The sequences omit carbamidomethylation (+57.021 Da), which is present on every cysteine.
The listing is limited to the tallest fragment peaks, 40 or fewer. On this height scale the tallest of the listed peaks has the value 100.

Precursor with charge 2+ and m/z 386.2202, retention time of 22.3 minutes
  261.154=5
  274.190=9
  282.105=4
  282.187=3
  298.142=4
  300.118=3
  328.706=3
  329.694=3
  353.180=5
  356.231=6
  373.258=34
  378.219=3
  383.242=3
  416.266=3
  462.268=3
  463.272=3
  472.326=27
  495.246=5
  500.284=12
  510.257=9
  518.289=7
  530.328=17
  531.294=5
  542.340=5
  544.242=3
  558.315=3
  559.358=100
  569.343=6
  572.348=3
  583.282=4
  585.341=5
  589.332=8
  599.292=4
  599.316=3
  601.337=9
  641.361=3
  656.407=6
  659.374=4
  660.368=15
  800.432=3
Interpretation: DPSVVVR (0.99)
Formula: C33H58N10O11
Calculated mass: 770.4287 Da
Mass error: -3.6 ppm
Backbone bonds with an ion: 5 of 6
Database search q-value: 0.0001
Protein: Importin subunit beta-1 (KPNB1, Q14974)
Position in protein: 419-425
Organism: Homo sapiens
Fragment annotation:
  261.154=5 ?
  274.190=9 y2
  282.105=4 b3-H2O
  282.187=3 ?
  298.142=4 ?
  300.118=3 b3
  328.706=3 y6 2+
  329.694=3 ?
  353.180=5 ?
  356.231=6 y3-NH3
  373.258=34 y3
  378.219=3 ?
  383.242=3 ?
  416.266=3 ?
  462.268=3 ?
  463.272=3 ?
  472.326=27 y4
  495.246=5 ?
  500.284=12 ?
  510.257=9 ?
  518.289=7 ?
  530.328=17 ?
  531.294=5 ?
  542.340=5 y5-NH3
  544.242=3 ?
  558.315=3 ?
  559.358=100 y5
  569.343=6 ?
  572.348=3 ?
  583.282=4 ?
  585.341=5 ?
  589.332=8 ?
  599.292=4 ?
  599.316=3 ?
  601.337=9 ?
  641.361=3 ?
  656.407=6 y6
  659.374=4 ?
  660.368=15 ?
  800.432=3 ?

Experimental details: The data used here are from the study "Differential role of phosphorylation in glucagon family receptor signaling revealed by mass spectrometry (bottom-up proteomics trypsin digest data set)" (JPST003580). Sample origin: Homo sapiens. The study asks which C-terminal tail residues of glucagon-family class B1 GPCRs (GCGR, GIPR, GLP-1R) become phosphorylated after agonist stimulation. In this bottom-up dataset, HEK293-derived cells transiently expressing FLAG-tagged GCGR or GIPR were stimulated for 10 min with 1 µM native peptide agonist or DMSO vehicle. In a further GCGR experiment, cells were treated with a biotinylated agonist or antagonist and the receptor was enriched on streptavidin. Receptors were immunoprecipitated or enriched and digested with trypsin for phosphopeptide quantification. Sample details: strain: FreeStyle 293-F; material: cells; treatment: glucagon (1-29); dose: 1 µM; time: 10 min. Proteins were cut into peptides with trypsin.